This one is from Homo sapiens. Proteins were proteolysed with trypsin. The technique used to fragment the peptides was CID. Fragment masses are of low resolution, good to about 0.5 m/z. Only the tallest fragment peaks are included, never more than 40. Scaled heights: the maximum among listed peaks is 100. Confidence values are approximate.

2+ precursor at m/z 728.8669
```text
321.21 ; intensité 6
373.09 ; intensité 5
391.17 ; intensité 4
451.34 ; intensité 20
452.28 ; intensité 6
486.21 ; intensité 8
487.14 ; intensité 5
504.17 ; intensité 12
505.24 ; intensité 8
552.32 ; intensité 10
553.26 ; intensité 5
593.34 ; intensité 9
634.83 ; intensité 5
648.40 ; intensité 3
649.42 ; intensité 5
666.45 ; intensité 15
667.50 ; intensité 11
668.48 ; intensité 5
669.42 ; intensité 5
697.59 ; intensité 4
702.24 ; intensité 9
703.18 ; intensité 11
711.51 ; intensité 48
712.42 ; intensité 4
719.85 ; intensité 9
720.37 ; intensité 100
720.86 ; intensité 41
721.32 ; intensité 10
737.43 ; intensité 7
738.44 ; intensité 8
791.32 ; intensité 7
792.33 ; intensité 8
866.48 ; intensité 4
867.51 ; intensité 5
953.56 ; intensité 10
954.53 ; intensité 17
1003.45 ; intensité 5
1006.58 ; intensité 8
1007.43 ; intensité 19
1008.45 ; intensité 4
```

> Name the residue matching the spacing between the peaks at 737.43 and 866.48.
The match is glutamate (E): gap 129.05, residue mass 129.04.

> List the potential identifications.
(ac)-M(ox)NSLSEANTK(tmtpro) (high, 99%)

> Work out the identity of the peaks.
373.09: b3-H2O; 391.17: b3; 451.34: y1; 452.28: y1 isotope; 486.21: b4-H2O; 504.17: b4; 552.32: y2; 648.40: y3-H2O; 649.42: y3-NH3; 666.45: y3; 702.24: b6-H2O; 703.18: b6-NH3; 719.85: p-H2O^2; 737.43: y4; 791.32: b7; 866.48: y5; 953.56: y6

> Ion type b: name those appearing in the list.
b3, b4 and b7.

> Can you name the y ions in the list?
y1, y2, y3, y4, y5 and y6.

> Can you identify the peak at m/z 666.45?
m/z 666.45 is identified as y3, representing the last 3 residues (NTK), charge 1+.